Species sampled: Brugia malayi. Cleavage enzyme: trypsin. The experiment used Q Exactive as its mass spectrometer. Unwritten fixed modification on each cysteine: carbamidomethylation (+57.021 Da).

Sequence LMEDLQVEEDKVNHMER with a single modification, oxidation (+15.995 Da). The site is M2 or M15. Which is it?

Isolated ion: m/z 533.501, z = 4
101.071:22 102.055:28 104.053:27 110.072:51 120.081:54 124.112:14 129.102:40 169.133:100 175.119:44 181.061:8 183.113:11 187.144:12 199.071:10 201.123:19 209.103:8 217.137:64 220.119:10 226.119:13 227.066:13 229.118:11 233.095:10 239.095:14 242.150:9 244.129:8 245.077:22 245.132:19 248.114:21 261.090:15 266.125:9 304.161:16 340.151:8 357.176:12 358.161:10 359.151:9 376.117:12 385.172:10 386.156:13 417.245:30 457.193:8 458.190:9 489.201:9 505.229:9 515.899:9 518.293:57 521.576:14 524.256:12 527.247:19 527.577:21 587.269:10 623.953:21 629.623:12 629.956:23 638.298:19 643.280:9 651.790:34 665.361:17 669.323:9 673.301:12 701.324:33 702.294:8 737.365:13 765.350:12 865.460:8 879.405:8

The modified residue is M15: LMEDLQVEEDKVNHM(ox)ER. Judged by b2 at 245.132, y10++ at 651.790 and y11++ at 701.324, the fit is to M15 and not to M2.

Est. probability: 99%
Ions assigned: 175.12 y1 +R, 304.16 y2 +E, 702.29 y5 +NHM(ox), 587.27 y9++, 651.79 y10++ +E, 701.32 y11++ +V, 765.35 y12++ +Q, 879.41 y14++ +DL, 629.62 y15+++ +E, 673.30 y16+++ +M, 505.23 y16++++, 245.13 b2 +LM, 489.20 b4 +ED, 524.26 y4-CH4SO, 638.30 y5-CH4SO, 737.37 y6-CH4SO, 865.46 y7-CH4SO, 643.28 y10-NH3++, 669.32 y11-CH4SO++, 217.14 a2, 340.15 int EDL-H2O, 357.18 int DLQ, 358.16 int EDL, 376.12 int MED, 101.07 imm Q, 102.06 imm E, 104.05 imm M, 110.07 imm H, 629.96 y15+++ isotope